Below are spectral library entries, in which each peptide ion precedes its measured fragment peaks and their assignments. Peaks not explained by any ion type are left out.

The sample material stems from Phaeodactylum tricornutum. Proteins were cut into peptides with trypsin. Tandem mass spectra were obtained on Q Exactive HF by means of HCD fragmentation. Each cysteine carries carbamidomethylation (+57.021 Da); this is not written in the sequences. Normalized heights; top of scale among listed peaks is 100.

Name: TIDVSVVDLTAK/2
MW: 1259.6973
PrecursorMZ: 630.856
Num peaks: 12
129.102 16 y1-H2O
130.087 7 y1-NH3
147.113 14 y1
187.144 100 a2
201.123 9 y2-NH3
215.139 23 b2
319.198 8 y3
330.166 21 b3
401.203 9 int. DVSV
432.281 8 y4
832.471 9 y8
1046.572 11 y10
Probability: 0.99